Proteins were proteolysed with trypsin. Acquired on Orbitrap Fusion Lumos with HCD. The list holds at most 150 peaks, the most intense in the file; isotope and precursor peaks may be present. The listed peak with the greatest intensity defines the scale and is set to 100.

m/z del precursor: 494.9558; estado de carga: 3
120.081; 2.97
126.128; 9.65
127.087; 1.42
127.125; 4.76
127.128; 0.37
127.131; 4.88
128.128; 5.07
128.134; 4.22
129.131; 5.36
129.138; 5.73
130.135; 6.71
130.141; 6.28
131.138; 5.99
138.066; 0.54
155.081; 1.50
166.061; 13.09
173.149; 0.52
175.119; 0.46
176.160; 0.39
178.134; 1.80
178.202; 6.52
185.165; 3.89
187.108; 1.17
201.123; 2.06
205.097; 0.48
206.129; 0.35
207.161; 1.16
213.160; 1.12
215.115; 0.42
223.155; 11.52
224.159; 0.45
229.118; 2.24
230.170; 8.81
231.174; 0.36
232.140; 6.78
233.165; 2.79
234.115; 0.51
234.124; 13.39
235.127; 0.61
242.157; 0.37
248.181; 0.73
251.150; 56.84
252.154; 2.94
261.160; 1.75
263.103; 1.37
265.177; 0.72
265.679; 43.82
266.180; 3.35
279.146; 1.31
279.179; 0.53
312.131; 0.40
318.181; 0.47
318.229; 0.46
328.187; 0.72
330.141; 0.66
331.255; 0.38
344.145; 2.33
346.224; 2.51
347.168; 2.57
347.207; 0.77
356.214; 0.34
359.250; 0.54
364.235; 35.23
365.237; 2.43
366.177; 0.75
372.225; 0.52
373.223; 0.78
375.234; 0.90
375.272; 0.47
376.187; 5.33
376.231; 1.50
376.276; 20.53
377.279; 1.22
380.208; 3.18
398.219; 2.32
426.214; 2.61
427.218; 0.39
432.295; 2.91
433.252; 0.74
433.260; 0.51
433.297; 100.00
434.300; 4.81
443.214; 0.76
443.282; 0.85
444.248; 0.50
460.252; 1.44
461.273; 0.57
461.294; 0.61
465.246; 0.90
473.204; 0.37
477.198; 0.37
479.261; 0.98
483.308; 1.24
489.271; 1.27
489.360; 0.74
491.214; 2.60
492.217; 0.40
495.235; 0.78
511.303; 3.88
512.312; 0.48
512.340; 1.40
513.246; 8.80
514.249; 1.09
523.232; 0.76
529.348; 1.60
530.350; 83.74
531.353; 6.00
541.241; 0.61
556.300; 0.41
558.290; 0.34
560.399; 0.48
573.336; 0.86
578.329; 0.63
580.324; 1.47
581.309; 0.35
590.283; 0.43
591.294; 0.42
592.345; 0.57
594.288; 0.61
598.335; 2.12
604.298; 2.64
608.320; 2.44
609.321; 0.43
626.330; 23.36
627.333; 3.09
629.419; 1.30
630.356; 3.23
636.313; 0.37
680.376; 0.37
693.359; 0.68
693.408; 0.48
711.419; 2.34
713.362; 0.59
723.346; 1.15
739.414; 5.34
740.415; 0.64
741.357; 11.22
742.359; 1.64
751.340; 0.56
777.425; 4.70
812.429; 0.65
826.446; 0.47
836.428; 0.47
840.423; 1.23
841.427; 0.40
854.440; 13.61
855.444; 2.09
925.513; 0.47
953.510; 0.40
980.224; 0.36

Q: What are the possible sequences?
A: IHLFDIDVPGK(tmt)
Probability correct: 99%

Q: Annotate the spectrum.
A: 376.276 [y1], 433.297 [y2], 530.350 [y3], 265.679 [y3++], 629.419 [y4], 251.150 [b2], 364.235 [b3], 511.303 [b4], 626.330 [b5], 739.414 [b6], 854.440 [b7], 953.510 [b8], 359.250 [y1-NH3], 512.340 [y3-H2O], 346.224 [b3-H2O], 608.320 [b5-H2O], 836.428 [b7-H2O], 223.155 [a2], 483.308 [a4], 598.335 [a5], 711.419 [a6], 826.446 [a7], 925.513 [a8], 127.087 [int(PG-CO)], 155.081 [int(PG)], 201.123 [int(DI-CO)], 229.118 [int(DI)], 233.165 [int(LF-CO)], 261.160 [int(LF)], 263.103 [int(FD)], 328.187 [int(IDV)], 344.145 [int(DID)], 376.187 [int(LFD)], 398.219 [int(HLF)], 443.214 [int(DIDV)], 489.271 [int(LFDI)], 491.214 [int(FDID)], 513.246 [int(HLFD)], 120.081 [imm(F)], 230.170 [cleaved tag], 126.128 [reporter ion], 127.125 [reporter ion], 127.128 [reporter ion], 127.131 [reporter ion], 128.128 [reporter ion], 128.134 [reporter ion], 129.131 [reporter ion], 129.138 [reporter ion], 130.135 [reporter ion], 130.141 [reporter ion], 131.138 [reporter ion], 224.159 [a2 isotope], 231.174 [cleaved tag isotope], 252.154 [b2 isotope], 266.180 [y3++ isotope], 365.237 [b3 isotope], 377.279 [y1 isotope], 434.300 [y2 isotope], 492.217 [int(FDID) isotope], 512.312 [b4 isotope], 514.249 [int(HLFD) isotope], 531.353 [y3 isotope], 609.321 [b5-H2O isotope], 627.333 [b5 isotope], 740.415 [b6 isotope], 855.444 [b7 isotope]

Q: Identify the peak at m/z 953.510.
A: You are looking at b8 at m/z 953.510, which corresponds to the first 8 residues (IHLFDIDV), charge 1+.